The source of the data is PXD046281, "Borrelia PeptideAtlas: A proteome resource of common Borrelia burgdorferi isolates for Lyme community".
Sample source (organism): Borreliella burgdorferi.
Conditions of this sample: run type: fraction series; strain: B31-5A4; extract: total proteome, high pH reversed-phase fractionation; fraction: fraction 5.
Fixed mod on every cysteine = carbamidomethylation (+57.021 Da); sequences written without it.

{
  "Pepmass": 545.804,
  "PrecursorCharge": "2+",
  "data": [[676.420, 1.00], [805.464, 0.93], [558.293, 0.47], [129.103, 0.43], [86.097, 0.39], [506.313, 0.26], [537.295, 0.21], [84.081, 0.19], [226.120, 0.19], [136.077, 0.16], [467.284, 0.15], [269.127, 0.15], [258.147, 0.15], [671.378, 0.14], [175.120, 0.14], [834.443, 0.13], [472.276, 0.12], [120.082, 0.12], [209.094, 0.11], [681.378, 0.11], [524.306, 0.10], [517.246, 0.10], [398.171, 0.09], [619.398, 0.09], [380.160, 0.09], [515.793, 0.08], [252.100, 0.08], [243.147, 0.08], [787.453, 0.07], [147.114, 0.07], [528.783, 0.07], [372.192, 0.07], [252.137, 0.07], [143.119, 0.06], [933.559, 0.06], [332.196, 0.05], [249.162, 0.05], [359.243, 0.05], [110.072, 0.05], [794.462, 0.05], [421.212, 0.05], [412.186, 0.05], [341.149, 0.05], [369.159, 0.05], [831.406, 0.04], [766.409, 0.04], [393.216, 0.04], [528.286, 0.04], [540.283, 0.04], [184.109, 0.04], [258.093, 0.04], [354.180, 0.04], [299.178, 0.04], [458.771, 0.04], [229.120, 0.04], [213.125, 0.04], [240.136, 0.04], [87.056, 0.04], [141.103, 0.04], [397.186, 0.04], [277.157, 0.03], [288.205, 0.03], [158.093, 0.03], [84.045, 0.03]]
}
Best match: (ac)-NKEGIFALR isolated at M+1
How sure: low
Could also be: (ac)-N(deam)KEGIFALR (low)
Either deamidation, or the instrument picked a heavier isotope.
Fragment matches, assuming the first:
- 175.120: y1+ +R
- 288.205: y2+ +L
- 359.243: y3+ +A
- 506.313: y4+ +F
- 619.398: y5+ +I
- 676.420: y6+ +G
- 805.464: y7+ +E
- 933.559: y8+ +K
- 467.284: y8++
- 158.093: y1-NH3+
- 787.453: y7-H2O+
- 458.771: y8-NH3++
- 240.136: int(KE-H2O)
- 258.147: int(KE)
- 332.196: int(IFA)
- 84.045: Imm-E-H2O
- 84.081: Imm-K-NH3
- 86.097: Imm-L/I
- 87.056: Imm-N
- 120.082: Imm-F